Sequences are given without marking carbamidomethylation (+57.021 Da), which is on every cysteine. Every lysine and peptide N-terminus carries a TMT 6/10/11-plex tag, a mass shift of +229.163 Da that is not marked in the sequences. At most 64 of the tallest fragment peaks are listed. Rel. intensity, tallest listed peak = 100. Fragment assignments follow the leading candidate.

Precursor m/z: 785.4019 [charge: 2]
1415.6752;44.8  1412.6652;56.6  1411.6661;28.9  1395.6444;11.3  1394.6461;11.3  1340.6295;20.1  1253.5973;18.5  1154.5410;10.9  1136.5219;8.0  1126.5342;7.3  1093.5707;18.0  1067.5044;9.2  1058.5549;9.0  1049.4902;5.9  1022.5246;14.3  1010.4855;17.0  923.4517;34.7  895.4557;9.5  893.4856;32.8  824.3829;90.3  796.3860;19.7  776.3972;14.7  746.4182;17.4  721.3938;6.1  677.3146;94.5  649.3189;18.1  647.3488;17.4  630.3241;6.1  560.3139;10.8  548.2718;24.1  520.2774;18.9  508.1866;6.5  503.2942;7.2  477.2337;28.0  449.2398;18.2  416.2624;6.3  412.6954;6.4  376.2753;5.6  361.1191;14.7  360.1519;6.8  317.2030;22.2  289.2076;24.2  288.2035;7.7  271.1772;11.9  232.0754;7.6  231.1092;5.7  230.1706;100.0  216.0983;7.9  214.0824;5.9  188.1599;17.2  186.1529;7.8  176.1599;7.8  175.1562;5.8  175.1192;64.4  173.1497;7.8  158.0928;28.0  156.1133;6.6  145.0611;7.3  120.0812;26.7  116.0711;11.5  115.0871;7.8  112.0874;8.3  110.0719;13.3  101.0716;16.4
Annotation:
- 175.1192: y1
- 288.2035: y2
- 416.2624: y3
- 503.2942: y4
- 560.3139: y5
- 647.3488: y6
- 746.4182: y7
- 893.4856: y8
- 1022.5246: y9
- 1093.5707: y10
- 1253.5973: y11
- 317.2030: b1
- 477.2337: b2
- 548.2718: b3
- 677.3146: b4
- 824.3829: b5
- 923.4517: b6
- 1010.4855: b7
- 1067.5044: b8
- 1154.5410: b9
- 158.0928: y1-NH3
- 271.1772: y2-NH3
- 630.3241: y6-NH3
- 1049.4902: b8-H2O
- 1136.5219: b9-H2O
- 289.2076: a1
- 449.2398: a2
- 520.2774: a3
- 649.3189: a4
- 796.3860: a5
- 895.4557: a6
- 776.3972: precursor-H2O^2+
- 145.0611: internal SG
- 216.0983: internal SQ
- 232.0754: internal CA
- 360.1519: internal SGSQ
- 361.1191: internal CAE
- 508.1866: internal CAEF
- 101.0716: Q immonium
- 112.0874: R-NH3 immonium
- 120.0812: F immonium
- 230.1706: intact tag
Possible sequences:
* SCAEFVSGSQLR (0.99)
Formula: C63[13C]4H109N18[15N]O22S | Calculated mass: 1568.7820 Da | Error: +4.6 ppm | Bonds covered: 11 of 11 | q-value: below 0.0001 | Protein match: ATP synthase peripheral stalk subunit d, mitochondrial (Atp5pd, Q9DCX2) | Position in protein: 100-111 | Neutral mass: 1568.789 Da | Residues whose order the peaks leave open: none

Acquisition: Biological source: Mus musculus. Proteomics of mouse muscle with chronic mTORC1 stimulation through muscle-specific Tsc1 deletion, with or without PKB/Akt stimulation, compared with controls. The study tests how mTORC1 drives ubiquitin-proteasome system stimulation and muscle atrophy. Sample conditions: material: skeletal muscle. Digestion protease: trypsin. Note that the instrument was Q Exactive HF.